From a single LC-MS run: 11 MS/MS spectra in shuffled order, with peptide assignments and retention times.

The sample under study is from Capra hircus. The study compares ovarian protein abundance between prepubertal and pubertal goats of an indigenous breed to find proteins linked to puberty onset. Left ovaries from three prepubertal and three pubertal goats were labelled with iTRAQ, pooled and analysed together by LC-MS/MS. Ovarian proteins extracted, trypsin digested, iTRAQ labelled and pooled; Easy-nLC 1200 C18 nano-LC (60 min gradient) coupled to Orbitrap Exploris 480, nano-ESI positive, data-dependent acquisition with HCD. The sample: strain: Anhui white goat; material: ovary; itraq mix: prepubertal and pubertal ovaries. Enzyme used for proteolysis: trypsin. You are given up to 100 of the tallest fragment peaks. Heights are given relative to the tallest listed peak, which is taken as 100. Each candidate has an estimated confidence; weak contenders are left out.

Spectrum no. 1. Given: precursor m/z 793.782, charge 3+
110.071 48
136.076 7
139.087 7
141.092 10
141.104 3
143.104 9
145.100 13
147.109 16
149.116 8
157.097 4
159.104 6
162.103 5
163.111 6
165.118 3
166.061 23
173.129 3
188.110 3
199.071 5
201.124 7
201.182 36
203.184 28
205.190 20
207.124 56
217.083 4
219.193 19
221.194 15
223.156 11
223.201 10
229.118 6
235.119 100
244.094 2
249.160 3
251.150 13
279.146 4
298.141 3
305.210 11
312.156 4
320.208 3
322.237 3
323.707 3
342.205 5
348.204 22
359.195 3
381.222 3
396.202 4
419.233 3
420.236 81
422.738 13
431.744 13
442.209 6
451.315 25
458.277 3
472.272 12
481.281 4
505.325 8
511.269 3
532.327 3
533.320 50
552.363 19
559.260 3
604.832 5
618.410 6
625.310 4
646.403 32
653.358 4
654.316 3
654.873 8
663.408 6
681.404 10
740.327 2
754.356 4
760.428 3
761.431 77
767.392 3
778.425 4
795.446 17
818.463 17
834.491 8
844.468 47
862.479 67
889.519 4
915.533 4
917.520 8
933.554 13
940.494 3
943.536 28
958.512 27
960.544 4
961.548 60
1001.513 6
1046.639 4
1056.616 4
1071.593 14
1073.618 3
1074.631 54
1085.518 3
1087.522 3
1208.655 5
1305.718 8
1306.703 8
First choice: [iTRAQ8plex]-DLLDTVLPHLYNETK[iTRAQ8plex], 99%
Peak annotations: 110.071 = H immonium, 136.076 = Y immonium, 173.129 = int. TV-CO, 199.071 = int. DT-H2O, 201.124 = int. TV, 207.124 = int. PH-CO, 217.083 = int. DT, 223.156 = int. HL-CO, 229.118 = int. LD, 235.119 = int. PH, 244.094 = int. NE, 251.150 = int. HL, 305.210 = cleaved tag, 348.204 = int. LPH, 420.236 = b1, 451.315 = y1, 505.325 = a2, 533.320 = b2, 552.363 = y2, 604.832 = y7(2+), 618.410 = a3, 625.310 = int. PHLYN, 646.403 = b3, 653.358 = y8(2+), 654.873 = b9(2+), 681.404 = y3, 761.431 = b4, 778.425 = y4-NH3, 795.446 = y4, 844.468 = b5-H2O, 862.479 = b5, 933.554 = a6, 940.494 = y5-H2O, 943.536 = b6-H2O, 958.512 = y5, 961.548 = b6, 1046.639 = a7, 1056.616 = b7-H2O, 1071.593 = y6, 1074.631 = b7, 1208.655 = y7, 1305.718 = y8
Recorded at 54.9 min

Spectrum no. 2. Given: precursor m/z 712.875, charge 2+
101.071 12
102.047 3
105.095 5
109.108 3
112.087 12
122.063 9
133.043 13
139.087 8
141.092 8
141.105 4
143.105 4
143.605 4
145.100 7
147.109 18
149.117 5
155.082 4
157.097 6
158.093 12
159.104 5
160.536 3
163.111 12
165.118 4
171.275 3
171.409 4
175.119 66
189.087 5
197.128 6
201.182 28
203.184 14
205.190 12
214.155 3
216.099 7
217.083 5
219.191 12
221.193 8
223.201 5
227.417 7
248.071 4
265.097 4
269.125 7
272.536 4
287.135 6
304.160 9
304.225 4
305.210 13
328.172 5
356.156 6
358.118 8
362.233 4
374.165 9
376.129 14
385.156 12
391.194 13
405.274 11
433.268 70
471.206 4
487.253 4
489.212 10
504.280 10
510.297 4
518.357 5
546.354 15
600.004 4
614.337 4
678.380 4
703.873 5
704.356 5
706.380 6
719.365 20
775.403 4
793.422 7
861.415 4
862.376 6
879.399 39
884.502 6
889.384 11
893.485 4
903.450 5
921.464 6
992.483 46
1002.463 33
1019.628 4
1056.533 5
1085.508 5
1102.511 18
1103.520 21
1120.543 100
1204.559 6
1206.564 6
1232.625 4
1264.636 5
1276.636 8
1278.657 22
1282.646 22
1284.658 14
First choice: [iTRAQ8plex]-QIC[Carbamidomethyl]SQLSER, 99%
Peak annotations: 101.071 = Q immonium, 112.087 = R-NH3 immonium, 133.043 = C(cam) immonium, 158.093 = y1-NH3, 175.119 = y1, 287.135 = y2-NH3, 304.160 = y2, 305.210 = cleaved tag, 358.118 = int. C[Carbamidomethyl]SQ-H2O, 374.165 = y3-NH3, 376.129 = int. C[Carbamidomethyl]SQ, 391.194 = y3, 405.274 = a1, 433.268 = b1, 487.253 = y4-NH3, 489.212 = int. IC[Carbamidomethyl]SQ, 504.280 = y4, 518.357 = a2, 546.354 = b2, 614.337 = y5-H2O, 678.380 = a3, 703.873 = prec-H2O(2+), 704.356 = prec-NH3(2+), 706.380 = b3, 719.365 = y6, 775.403 = b4-H2O, 793.422 = b4, 862.376 = y7-NH3, 879.399 = y7, 893.485 = a5, 903.450 = b5-H2O, 921.464 = b5, 992.483 = y8, 1232.625 = b8-H2O
Recorded at 29.5 min

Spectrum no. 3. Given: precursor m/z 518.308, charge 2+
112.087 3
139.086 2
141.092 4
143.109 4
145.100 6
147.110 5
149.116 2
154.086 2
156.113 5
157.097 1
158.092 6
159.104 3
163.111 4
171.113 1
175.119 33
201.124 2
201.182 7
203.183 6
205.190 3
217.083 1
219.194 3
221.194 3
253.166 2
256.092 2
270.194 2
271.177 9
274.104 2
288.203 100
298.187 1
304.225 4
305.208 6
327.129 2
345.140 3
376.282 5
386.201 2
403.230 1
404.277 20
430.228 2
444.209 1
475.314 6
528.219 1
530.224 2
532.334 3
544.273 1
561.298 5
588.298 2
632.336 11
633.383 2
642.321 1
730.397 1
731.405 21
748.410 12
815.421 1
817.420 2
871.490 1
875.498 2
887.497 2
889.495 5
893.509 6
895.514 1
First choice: [iTRAQ8plex]-VAGTDIR, 99%
Peak annotations: 112.087 = R-NH3 immonium, 158.092 = y1-NH3, 175.119 = y1, 217.083 = int. TD, 256.092 = int. GTD-H2O, 270.194 = y2-H2O, 271.177 = y2-NH3, 274.104 = int. GTD, 288.203 = y2, 345.140 = int. AGTD, 376.282 = a1, 386.201 = y3-NH3, 403.230 = y3, 404.277 = b1, 475.314 = b2, 532.334 = b3, 544.273 = y5-NH3, 561.298 = y5, 632.336 = y6, 633.383 = b4, 730.397 = b5-H2O, 748.410 = b5
Recorded at 25.9 min

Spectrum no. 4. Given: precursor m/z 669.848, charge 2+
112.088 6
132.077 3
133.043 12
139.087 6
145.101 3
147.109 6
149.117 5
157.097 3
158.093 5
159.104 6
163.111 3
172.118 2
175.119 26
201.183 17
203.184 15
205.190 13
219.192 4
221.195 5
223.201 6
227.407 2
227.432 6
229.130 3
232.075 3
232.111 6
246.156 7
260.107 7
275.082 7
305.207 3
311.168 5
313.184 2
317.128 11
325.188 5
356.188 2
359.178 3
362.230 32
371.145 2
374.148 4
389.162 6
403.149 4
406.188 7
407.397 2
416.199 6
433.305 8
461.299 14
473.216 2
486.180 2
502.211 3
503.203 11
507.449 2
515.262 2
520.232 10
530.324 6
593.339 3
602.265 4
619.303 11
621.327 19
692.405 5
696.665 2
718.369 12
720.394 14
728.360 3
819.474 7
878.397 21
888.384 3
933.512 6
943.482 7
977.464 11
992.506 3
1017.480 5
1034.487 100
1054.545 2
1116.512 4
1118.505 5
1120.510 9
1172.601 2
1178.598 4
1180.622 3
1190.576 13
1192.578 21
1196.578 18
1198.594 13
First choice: [iTRAQ8plex]-GVC[Carbamidomethyl]VVNC[Carbamidomethyl]AR, 99%
Peak annotations: 112.088 = R-NH3 immonium, 133.043 = C(cam) immonium, 158.093 = y1-NH3, 175.119 = y1, 229.130 = y2-NH3, 246.156 = y2, 313.184 = int. VVN, 362.230 = b1, 374.148 = int. VNC[Carbamidomethyl], 389.162 = y3-NH3, 406.188 = y3, 433.305 = a2, 461.299 = b2, 473.216 = int. C[Carbamidomethyl]VVN, 503.203 = y4-NH3, 520.232 = y4, 593.339 = a3, 602.265 = y5-NH3, 619.303 = y5, 621.327 = b3, 692.405 = a4, 718.369 = y6, 720.394 = b4, 819.474 = b5, 878.397 = y7, 933.512 = b6, 977.464 = y8
Recorded at 27.9 min

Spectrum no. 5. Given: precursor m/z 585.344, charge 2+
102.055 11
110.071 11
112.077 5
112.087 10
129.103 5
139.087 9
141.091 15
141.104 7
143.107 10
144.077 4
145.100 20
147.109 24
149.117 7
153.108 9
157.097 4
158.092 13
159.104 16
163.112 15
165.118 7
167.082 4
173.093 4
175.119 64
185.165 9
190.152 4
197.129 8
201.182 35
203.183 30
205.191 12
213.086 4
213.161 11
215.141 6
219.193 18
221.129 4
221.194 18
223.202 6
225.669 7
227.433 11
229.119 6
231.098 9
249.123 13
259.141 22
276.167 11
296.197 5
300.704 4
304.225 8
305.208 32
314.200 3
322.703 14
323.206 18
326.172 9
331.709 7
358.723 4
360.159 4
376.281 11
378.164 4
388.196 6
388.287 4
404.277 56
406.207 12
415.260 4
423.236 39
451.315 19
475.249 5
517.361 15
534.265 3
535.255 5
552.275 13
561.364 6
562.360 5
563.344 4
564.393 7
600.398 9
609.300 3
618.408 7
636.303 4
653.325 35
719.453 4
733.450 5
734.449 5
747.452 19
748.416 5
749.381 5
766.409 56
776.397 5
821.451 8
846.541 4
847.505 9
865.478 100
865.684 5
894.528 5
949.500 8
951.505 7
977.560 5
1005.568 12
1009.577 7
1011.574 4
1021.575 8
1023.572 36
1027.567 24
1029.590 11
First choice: [iTRAQ8plex]-VLTEFTR, 99%
Peak annotations: 102.055 = E immonium, 112.087 = R-NH3 immonium, 158.092 = y1-NH3, 175.119 = y1, 259.141 = y2-NH3, 276.167 = y2, 376.281 = a1, 378.164 = int. TEF, 404.277 = b1, 406.207 = y3-NH3, 423.236 = y3, 517.361 = b2, 534.265 = y4-H2O, 535.255 = y4-NH3, 552.275 = y4, 600.398 = b3-H2O, 618.408 = b3, 636.303 = y5-NH3, 653.325 = y5, 747.452 = b4, 749.381 = y6-NH3, 766.409 = y6, 894.528 = b5, 977.560 = b6-H2O
Recorded at 44.0 min

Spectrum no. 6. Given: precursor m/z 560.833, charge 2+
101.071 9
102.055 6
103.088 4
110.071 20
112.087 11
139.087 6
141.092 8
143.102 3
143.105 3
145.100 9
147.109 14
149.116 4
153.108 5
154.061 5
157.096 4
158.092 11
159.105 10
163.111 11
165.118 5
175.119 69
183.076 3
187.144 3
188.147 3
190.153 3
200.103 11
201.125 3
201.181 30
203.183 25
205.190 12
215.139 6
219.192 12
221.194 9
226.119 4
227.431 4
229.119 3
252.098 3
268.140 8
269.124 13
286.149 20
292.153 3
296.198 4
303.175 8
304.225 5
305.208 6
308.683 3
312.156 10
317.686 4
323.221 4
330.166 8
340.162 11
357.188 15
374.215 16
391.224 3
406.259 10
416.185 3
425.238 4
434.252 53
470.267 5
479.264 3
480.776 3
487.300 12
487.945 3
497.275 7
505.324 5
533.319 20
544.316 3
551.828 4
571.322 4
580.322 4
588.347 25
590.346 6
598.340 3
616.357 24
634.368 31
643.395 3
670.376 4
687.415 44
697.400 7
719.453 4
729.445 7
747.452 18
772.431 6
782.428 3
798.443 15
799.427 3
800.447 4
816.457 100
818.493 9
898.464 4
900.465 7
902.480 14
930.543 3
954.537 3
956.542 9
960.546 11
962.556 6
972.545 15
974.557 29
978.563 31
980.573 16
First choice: [iTRAQ8plex]-EVTLAQR, 99%
Peak annotations: 101.071 = Q immonium, 102.055 = E immonium, 112.087 = R-NH3 immonium, 158.092 = y1-NH3, 175.119 = y1, 286.149 = y2-NH3, 303.175 = y2, 357.188 = y3-NH3, 374.215 = y3, 406.259 = a1, 434.252 = b1, 470.267 = y4-NH3, 487.300 = y4, 505.324 = a2, 533.319 = b2, 551.828 = prec-H2O(2+), 571.322 = y5-NH3, 588.347 = y5, 616.357 = b3-H2O, 634.368 = b3, 687.415 = y6, 729.445 = b4-H2O, 747.452 = b4, 818.493 = b5
Recorded at 27.1 min

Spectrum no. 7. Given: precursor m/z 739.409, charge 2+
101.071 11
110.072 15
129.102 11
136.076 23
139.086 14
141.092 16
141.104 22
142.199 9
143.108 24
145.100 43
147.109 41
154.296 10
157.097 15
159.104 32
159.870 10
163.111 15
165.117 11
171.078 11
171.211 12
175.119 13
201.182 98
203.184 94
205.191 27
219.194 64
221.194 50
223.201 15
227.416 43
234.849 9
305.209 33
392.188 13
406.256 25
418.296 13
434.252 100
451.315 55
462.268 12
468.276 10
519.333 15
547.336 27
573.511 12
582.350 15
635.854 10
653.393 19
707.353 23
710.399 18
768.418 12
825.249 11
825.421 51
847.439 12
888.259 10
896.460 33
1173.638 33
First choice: [iTRAQ8plex]-ELYDAMK[iTRAQ8plex], 99%
Peak annotations: 136.076 = Y immonium, 305.209 = cleaved tag, 406.256 = a1, 434.252 = b1, 451.315 = y1, 547.336 = b2, 582.350 = y2, 653.393 = y3, 710.399 = b3, 768.418 = y4, 825.421 = b4, 896.460 = b5
Recorded at 36.8 min

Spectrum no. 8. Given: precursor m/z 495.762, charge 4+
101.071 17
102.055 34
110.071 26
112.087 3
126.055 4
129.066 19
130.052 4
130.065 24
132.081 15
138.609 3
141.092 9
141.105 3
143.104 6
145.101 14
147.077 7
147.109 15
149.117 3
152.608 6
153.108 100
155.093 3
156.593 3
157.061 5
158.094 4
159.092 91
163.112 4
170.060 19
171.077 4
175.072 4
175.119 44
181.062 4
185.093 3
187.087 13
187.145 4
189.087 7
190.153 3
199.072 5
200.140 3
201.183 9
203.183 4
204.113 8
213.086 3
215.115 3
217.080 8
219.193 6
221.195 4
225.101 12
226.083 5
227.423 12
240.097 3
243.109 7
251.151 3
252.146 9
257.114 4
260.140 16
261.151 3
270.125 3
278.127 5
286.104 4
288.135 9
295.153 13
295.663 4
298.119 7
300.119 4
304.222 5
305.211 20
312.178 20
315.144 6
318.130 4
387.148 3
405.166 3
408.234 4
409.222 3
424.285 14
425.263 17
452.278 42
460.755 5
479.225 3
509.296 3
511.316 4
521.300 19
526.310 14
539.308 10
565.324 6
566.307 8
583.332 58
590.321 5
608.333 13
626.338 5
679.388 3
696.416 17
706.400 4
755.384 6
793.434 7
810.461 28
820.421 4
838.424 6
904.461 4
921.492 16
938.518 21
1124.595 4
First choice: [iTRAQ8plex]-FSSETWQNLGTLHR, 99%
Peak annotations: 101.071 = Q immonium, 102.055 = E immonium, 110.071 = H immonium, 112.087 = R-NH3 immonium, 147.077 = int. SS-CO, 156.593 = y2(2+), 157.061 = int. SS-H2O, 158.094 = y1-NH3, 159.092 = W immonium, 175.072 = int. SS, 175.119 = y1, 189.087 = int. SE-CO, 199.072 = int. SE-H2O, 215.115 = int. QN-CO, 217.080 = int. SE, 243.109 = int. QN, 251.151 = int. LH, 260.140 = int. TW-CO, 270.125 = int. TW-H2O, 288.135 = int. TW, 295.153 = y2-NH3, 300.119 = int. SET-H2O, 305.211 = cleaved tag, 312.178 = y2, 315.144 = int. WQ, 318.130 = int. SET, 408.234 = y3-NH3, 409.222 = y10(3+), 424.285 = a1, 425.263 = y3, 452.278 = b1, 460.755 = y8-H2O(2+), 511.316 = a2, 521.300 = b2-H2O, 526.310 = y4, 539.308 = b2, 565.324 = y5-H2O, 566.307 = y5-NH3, 583.332 = y5, 608.333 = b3-H2O, 626.338 = b3, 679.388 = y6-NH3, 696.416 = y6, 755.384 = b4, 793.434 = y7-NH3, 810.461 = y7, 838.424 = b5-H2O, 921.492 = y8-NH3, 938.518 = y8, 1124.595 = y9
Recorded at 43.6 min

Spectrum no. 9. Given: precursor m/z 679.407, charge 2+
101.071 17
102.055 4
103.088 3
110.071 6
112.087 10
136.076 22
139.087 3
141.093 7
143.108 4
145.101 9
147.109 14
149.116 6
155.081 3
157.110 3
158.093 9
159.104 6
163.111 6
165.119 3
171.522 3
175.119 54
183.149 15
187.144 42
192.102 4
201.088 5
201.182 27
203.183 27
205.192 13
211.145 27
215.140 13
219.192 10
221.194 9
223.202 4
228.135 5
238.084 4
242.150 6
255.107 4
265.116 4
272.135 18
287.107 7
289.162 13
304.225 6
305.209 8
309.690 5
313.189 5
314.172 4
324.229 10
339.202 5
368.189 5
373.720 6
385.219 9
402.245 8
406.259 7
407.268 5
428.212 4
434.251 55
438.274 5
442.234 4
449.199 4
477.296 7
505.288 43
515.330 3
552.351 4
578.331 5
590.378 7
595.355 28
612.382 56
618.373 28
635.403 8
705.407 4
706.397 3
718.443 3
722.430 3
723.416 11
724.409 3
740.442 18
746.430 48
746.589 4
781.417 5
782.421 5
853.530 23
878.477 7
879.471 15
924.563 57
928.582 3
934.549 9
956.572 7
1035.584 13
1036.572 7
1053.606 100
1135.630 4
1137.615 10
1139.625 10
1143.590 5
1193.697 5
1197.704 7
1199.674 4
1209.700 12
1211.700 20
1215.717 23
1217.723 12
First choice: [iTRAQ8plex]-EALQPLINR, 99%
Peak annotations: 101.071 = Q immonium, 102.055 = E immonium, 112.087 = R-NH3 immonium, 157.110 = y1-H2O, 158.093 = y1-NH3, 175.119 = y1, 183.149 = int. PL-CO, 211.145 = int. PL, 228.135 = int. IN, 242.150 = int. LQ, 272.135 = y2-NH3, 289.162 = y2, 305.209 = cleaved tag, 313.189 = int. ALQ, 324.229 = int. PLI, 339.202 = int. LQP, 385.219 = y3-NH3, 402.245 = y3, 406.259 = a1, 434.251 = b1, 477.296 = a2, 505.288 = b2, 515.330 = y4, 590.378 = a3, 595.355 = y5-NH3, 612.382 = y5, 618.373 = b3, 718.443 = a4, 723.416 = y6-NH3, 740.442 = y6, 746.430 = b4, 853.530 = y7, 924.563 = y8, 956.572 = b6
Recorded at 38.8 min

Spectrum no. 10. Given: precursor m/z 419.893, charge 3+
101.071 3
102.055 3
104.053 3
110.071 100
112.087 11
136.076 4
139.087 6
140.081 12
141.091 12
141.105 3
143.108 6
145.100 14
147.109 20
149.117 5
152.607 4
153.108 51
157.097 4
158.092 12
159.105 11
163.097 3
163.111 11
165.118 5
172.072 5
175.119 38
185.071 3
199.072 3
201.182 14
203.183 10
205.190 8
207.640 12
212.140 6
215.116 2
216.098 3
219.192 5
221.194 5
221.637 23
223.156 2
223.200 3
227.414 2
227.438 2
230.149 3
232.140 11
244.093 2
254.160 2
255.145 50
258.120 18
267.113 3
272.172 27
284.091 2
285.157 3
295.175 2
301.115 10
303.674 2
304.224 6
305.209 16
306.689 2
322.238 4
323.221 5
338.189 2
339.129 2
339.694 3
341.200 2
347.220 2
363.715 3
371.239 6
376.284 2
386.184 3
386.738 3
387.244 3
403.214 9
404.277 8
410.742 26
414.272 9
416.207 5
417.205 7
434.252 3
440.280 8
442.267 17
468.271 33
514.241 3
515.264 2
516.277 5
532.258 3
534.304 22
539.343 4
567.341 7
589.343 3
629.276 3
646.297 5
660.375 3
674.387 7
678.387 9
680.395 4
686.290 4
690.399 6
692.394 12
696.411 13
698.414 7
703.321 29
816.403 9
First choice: [iTRAQ8plex]-HLGNEMPR, 99%
Peak annotations: 102.055 = E immonium, 104.053 = M immonium, 110.071 = H immonium, 112.087 = R-NH3 immonium, 158.092 = y1-NH3, 175.119 = y1, 221.637 = b1(2+), 254.160 = y2-H2O, 255.145 = y2-NH3, 258.120 = y4-NH3(2+), 272.172 = y2, 285.157 = int. LGN, 301.115 = int. GNE, 306.689 = b3(2+), 363.715 = b4(2+), 386.184 = y3-NH3, 403.214 = y3, 414.272 = a1, 442.267 = b1, 514.241 = y4-H2O, 532.258 = y4, 629.276 = y5-NH3, 646.297 = y5, 686.290 = y6-NH3, 703.321 = y6, 816.403 = y7
Recorded at 22.5 min

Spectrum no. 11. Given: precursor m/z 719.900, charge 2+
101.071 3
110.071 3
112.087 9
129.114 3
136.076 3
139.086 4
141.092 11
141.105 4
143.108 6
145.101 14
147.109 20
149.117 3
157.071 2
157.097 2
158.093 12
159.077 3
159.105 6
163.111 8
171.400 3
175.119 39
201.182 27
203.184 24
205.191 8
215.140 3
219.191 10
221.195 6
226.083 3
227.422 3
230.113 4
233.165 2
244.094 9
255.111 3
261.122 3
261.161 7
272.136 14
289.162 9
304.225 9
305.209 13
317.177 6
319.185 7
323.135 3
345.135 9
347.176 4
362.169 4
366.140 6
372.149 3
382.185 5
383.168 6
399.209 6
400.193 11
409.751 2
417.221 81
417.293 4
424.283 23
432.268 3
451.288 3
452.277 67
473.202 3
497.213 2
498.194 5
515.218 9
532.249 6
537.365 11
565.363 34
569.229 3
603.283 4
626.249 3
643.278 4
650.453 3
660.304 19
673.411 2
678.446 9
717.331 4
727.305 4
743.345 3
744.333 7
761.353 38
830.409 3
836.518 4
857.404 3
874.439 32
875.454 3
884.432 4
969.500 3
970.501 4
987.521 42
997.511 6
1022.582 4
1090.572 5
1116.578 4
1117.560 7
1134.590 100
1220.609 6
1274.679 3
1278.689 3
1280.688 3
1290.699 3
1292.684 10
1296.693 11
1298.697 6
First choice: [iTRAQ8plex]-FLITGADQNR, 99%
Peak annotations: 101.071 = Q immonium, 112.087 = R-NH3 immonium, 129.114 = R immonium, 158.093 = y1-NH3, 159.077 = int. TG, 175.119 = y1, 215.140 = int. IT, 230.113 = int. TGA, 244.094 = int. DQ, 272.136 = y2-NH3, 289.162 = y2, 372.149 = int. GADQ, 399.209 = y3-H2O, 400.193 = y3-NH3, 417.221 = y3, 424.283 = a1, 452.277 = b1, 515.218 = y4-NH3, 532.249 = y4, 537.365 = a2, 565.363 = b2, 603.283 = y5, 643.278 = y6-NH3, 650.453 = a3, 660.304 = y6, 678.446 = b3, 743.345 = y7-H2O, 744.333 = y7-NH3, 761.353 = y7, 836.518 = b5, 857.404 = y8-NH3, 874.439 = y8, 969.500 = y9-H2O, 970.501 = y9-NH3, 987.521 = y9, 1022.582 = b7
Recorded at 40.6 min